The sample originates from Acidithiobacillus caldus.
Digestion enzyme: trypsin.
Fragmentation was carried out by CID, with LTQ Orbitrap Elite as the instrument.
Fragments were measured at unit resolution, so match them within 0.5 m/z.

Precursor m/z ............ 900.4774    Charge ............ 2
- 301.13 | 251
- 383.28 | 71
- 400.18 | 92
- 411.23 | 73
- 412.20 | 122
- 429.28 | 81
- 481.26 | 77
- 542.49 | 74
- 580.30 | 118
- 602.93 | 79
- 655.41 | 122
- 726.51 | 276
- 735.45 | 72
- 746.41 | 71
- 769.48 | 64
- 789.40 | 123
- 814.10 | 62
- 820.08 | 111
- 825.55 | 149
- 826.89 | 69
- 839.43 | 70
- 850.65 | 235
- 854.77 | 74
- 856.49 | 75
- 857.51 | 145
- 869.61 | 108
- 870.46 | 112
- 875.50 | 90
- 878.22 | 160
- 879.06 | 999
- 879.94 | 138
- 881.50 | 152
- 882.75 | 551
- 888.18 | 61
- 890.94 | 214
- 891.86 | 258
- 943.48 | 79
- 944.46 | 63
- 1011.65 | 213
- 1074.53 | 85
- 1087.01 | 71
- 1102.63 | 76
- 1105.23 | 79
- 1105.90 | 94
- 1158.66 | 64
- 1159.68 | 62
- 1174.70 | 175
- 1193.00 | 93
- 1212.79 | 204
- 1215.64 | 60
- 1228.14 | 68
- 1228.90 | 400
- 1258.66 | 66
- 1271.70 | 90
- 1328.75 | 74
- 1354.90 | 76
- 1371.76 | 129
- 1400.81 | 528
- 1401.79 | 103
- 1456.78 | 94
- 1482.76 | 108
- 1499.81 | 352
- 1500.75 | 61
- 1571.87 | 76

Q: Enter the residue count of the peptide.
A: 16 residues.

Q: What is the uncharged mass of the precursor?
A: It is 1798.940 Da, since (m/z − 1.00728) × 2 gives that value.

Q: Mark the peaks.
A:
1400.81: y12
1499.81: b13
726.51: y7
301.13: y3
850.65: y15++
1011.65: y9
1174.70: y10
825.55: y8
1371.76: b12
789.40: b7
412.20: y4-NH3
655.41: y6
1482.76: b13-NH3
1401.79: y12 13C
400.18: b4
1074.53: b9
429.28: y4
1571.87: y14
542.49: y5
411.23: y4-H2O
383.28: b4-NH3
1258.66: b11
1500.75: b13 13C

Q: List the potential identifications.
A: (+43.01)-GKGNPEYWVALIQPGK 0.85

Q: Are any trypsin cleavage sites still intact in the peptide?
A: Yes, 1: after K2.

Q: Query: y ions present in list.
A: y3, y4, y5, y6, y7, y8, y9, y10, y12, y14 and y15.